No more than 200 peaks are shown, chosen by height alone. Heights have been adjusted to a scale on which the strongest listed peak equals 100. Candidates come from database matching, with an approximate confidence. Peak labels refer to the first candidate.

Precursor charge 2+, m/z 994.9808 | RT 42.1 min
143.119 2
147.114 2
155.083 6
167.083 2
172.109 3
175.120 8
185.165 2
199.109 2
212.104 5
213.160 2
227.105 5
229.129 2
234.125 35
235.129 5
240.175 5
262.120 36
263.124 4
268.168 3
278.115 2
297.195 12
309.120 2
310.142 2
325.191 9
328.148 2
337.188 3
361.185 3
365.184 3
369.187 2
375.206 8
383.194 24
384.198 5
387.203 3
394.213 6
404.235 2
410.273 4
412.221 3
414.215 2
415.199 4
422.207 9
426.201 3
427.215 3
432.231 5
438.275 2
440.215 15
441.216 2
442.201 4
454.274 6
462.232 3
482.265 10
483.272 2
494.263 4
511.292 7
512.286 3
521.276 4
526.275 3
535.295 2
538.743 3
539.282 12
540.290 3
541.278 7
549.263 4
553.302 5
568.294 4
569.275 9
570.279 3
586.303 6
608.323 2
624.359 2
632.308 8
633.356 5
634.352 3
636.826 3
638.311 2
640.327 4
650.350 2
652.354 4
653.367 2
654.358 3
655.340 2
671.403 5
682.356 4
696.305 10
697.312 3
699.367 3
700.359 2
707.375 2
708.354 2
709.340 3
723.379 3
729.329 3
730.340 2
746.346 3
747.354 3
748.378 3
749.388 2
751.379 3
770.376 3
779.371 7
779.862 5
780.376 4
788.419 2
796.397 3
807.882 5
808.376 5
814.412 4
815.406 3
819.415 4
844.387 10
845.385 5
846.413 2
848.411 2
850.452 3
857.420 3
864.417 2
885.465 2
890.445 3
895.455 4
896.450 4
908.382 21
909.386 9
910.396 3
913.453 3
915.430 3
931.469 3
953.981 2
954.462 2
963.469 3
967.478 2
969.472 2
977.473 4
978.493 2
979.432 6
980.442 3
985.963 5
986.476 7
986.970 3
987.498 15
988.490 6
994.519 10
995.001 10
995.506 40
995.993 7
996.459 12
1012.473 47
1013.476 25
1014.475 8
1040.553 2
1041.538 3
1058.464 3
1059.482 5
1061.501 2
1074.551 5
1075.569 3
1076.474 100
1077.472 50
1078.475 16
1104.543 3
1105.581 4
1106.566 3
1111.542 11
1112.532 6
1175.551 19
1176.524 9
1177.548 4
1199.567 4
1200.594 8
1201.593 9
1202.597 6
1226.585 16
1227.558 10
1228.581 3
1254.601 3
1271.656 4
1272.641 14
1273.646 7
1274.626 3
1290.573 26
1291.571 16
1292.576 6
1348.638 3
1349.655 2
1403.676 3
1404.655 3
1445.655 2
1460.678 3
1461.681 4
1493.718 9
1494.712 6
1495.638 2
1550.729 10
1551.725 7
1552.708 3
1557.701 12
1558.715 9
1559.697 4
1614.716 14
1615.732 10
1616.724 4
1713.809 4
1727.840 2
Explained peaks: 155.083 is internal GP | 175.120 is y1 | 212.104 is internal GPG | 234.125 is a2 | 235.129 is a2 M+1 | 262.120 is b2 | 263.124 is b2 M+1 | 268.168 is internal IGP | 325.191 is internal IGPG | 361.185 is y3 | 375.206 is b3 | 383.194 is internal PGID | 384.198 is internal PGID M+1 | 404.235 is a4 | 414.215 is b4-H2O | 432.231 is b4 | 462.232 is y4 | 482.265 is internal PGIDV | 483.272 is internal PGIDV M+1 | 538.743 is y10++ | 549.263 is y5 | 568.294 is b6-H2O | 586.303 is b6 | 632.308 is y6-CH4SO | 696.305 is y6 | 697.312 is y6 M+1 | 770.376 is y15-H2O++ | 779.371 is y15++ | 796.397 is b8-H2O | 807.882 is y16++ | 814.412 is b8 | 844.387 is y8-CH4SO | 845.385 is y8-CH4SO M+1 | 864.417 is y17++ | 908.382 is y8 | 909.386 is y8 M+1 | 910.396 is y8 M+2 | 979.432 is y9 | 980.442 is y9 M+1 | 985.963 is precursor-H2O++ | 986.476 is precursor-NH3++ | 986.970 is precursor-NH3++ M+1 | 1012.473 is y10-CH4SO | 1013.476 is y10-CH4SO M+1 | 1014.475 is y10-CH4SO M+2 | 1058.464 is y10-H2O | 1076.474 is y10 | 1077.472 is y10 M+1 | 1078.475 is y10 M+2 | 1111.542 is y11-CH4SO | 1175.551 is y11 | 1290.573 is y12 | 1291.571 is y12 M+1 | 1292.576 is y12 M+2 | 1403.676 is y13 | 1460.678 is y14 | 1461.681 is y14 M+1 | 1727.840 is y17
Leading candidate: [Carbamidomethyl]-GFIGPGIDVPAPDM[Oxidation]STGER
Estimated confidence: medium, 70%
Neutral mass: 1987.947 Da

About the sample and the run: The biological source of the sample is Homo sapiens. The peptides come from proteins digested with trypsin. Acquisition details: instrument Q Exactive HF, fragmentation HCD.